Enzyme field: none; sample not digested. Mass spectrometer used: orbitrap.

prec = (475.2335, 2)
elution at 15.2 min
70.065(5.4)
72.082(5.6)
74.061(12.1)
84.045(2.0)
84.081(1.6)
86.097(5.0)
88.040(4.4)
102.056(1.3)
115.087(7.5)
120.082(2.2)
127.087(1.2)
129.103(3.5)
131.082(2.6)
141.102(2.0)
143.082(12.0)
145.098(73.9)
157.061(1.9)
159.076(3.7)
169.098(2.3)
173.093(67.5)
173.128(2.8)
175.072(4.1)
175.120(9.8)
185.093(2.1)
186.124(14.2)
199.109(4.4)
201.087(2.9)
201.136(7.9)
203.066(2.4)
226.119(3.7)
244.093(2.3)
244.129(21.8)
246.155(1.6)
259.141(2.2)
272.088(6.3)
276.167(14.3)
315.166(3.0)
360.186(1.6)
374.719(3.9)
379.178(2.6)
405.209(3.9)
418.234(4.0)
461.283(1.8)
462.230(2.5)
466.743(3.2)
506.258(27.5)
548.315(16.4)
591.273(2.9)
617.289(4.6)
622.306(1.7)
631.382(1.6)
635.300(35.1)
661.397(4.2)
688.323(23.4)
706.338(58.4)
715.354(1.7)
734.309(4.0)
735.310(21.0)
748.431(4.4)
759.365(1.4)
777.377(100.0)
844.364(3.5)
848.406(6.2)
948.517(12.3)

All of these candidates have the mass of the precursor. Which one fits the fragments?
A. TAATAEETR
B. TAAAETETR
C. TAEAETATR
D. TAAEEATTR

Option: B; peptide: TAAAETETR. Matched b and y ions stand at 8 for A, 11 for B, 5 for C and 7 for D.

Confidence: 0.99
Fragment ions: {"175.120": "y1", "276.167": "y2", "405.209": "y3", "506.258": "y4", "635.300": "y5", "706.338": "y6", "777.377": "y7", "848.406": "y8", "173.093": "b2", "244.129": "b3", "315.166": "b4", "259.141": "y2-NH3", "617.289": "y5-H2O", "688.323": "y6-H2O", "759.365": "y7-H2O", "226.119": "b3-H2O", "74.061": "a1", "145.098": "a2", "115.087": "int(AA-CO)", "143.082": "int(AA)", "201.087": "int(AE)", "84.045": "immonium E-H2O", "102.056": "immonium E"}